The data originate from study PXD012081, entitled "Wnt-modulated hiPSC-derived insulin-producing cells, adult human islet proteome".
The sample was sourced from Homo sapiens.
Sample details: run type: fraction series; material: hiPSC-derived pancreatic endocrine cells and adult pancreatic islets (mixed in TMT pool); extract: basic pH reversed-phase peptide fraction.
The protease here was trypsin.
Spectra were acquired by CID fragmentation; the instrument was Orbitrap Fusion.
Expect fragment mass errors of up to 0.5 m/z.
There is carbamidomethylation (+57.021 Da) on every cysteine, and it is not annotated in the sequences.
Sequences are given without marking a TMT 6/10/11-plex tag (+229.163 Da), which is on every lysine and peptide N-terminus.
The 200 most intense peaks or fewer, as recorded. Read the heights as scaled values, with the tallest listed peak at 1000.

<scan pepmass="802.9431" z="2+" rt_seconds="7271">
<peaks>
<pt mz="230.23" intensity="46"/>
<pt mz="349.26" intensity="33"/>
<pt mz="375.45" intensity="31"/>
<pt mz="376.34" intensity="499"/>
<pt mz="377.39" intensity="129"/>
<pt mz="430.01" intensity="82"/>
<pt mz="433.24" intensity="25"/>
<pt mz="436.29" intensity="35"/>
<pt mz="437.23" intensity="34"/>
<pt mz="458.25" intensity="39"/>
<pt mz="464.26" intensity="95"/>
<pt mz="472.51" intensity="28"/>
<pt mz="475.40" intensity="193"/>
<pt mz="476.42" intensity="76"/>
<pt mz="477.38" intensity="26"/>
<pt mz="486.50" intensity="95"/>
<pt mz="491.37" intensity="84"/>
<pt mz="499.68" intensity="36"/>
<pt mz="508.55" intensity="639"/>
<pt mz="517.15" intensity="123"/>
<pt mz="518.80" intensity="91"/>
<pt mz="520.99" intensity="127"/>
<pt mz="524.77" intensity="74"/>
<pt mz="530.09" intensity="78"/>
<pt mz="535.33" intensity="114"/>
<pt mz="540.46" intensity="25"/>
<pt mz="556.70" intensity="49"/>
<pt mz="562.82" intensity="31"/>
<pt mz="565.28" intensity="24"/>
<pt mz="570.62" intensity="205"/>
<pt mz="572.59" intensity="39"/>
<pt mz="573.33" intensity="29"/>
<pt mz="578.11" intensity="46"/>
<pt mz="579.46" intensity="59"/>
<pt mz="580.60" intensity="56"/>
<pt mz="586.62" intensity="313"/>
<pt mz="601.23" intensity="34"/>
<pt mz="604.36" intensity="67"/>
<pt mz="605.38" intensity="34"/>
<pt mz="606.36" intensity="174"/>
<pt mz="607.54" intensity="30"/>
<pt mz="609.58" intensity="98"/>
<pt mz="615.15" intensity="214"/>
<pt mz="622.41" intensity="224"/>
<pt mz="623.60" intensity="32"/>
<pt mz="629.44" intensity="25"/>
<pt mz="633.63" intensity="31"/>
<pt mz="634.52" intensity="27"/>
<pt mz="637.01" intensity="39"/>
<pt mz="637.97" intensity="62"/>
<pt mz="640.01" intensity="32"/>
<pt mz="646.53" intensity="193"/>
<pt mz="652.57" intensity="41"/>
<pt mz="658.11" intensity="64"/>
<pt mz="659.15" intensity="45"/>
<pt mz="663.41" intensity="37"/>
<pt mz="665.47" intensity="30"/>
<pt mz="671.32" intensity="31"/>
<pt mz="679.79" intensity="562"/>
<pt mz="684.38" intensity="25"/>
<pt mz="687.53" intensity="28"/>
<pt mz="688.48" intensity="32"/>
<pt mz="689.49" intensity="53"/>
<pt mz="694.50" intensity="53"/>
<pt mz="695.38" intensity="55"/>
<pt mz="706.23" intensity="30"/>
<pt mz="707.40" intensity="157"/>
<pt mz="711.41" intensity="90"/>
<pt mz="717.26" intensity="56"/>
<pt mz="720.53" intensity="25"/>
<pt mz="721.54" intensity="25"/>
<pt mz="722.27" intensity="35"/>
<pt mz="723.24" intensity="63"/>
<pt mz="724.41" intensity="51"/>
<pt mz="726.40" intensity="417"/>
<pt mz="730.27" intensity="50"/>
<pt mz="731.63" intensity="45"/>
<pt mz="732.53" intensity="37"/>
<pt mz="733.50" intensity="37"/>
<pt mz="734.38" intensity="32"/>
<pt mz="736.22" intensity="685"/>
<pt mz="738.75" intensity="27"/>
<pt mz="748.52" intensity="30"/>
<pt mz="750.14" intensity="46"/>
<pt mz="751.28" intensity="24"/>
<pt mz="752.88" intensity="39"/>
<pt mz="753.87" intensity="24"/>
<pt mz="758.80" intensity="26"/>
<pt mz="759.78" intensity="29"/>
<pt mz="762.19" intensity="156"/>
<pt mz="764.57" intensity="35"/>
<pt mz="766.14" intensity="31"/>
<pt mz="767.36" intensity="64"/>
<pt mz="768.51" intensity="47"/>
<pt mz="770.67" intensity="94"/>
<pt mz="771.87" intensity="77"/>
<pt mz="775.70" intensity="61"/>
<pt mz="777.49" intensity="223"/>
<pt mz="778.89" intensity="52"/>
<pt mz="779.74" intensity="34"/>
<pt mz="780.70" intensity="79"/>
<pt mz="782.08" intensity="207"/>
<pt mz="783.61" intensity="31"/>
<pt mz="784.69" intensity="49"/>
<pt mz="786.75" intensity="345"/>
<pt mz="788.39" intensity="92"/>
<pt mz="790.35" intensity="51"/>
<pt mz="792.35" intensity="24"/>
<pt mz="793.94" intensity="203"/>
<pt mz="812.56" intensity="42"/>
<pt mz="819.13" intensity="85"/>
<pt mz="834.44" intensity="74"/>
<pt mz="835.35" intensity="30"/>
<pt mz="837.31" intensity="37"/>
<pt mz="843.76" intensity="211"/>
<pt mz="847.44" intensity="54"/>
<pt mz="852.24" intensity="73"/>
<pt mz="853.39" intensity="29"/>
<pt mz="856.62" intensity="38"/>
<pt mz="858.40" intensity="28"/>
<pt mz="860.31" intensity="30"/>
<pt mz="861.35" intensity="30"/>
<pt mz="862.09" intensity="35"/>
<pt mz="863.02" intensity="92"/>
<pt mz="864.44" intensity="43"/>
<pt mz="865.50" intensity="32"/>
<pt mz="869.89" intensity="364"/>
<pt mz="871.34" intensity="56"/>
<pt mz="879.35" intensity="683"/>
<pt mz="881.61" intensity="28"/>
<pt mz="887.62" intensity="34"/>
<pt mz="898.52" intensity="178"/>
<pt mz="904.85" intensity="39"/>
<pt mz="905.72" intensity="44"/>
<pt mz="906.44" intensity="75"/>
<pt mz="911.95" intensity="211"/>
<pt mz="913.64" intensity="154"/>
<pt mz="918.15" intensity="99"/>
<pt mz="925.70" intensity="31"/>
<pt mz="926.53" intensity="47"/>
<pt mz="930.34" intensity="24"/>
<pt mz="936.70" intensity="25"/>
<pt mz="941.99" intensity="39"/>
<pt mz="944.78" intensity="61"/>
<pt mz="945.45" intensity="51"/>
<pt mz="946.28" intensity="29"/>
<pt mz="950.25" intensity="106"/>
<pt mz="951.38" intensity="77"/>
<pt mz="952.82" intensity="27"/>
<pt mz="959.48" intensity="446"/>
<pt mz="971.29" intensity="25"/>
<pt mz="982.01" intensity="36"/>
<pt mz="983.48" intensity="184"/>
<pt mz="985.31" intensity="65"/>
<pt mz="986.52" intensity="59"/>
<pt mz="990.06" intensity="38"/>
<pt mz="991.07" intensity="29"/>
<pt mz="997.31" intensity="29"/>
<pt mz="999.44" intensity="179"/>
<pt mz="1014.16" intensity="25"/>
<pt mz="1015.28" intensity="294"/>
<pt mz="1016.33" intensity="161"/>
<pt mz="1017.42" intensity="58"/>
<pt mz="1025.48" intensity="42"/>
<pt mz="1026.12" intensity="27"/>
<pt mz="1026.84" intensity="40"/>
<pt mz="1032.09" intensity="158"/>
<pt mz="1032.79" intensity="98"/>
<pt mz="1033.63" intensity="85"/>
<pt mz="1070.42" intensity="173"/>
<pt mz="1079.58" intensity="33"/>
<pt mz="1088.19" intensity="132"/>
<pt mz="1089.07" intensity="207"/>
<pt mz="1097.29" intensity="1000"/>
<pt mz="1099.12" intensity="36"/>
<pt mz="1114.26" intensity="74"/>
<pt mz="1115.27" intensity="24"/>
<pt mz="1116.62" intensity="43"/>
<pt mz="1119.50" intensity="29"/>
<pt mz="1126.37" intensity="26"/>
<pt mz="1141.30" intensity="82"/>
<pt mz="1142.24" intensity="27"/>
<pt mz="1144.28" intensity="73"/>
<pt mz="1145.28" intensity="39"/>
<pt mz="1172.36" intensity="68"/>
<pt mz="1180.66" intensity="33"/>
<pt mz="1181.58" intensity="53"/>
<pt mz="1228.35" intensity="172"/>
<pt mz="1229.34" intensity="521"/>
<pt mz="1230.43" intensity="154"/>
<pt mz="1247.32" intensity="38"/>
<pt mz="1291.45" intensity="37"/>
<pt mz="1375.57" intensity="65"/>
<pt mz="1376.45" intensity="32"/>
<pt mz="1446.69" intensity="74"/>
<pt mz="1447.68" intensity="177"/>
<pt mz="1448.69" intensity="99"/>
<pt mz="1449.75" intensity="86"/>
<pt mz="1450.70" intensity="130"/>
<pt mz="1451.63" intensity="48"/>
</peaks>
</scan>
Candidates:
1. FSAATYLMDK (99%)
Modifications: only the fixed ones; Precursor error: +1.9 ppm; Share of listed intensity explained: 14%; Protein's organism: Homo sapiens; Observed mass: 1603.872 Da; Stretches of unproven order: Y6-L7
Fragment matches:
376.34	y1
491.37	y2
622.41	y3
898.52	y5
999.44	y6
1070.42	y7
615.15	y9++
464.26	b2
535.33	b3
606.36	b4
707.40	b5
983.48	b7
517.15	b3-H2O
349.26	a1
436.29	a2
793.94	prec-H2O++
607.54	b4 13C
623.60	y3 13C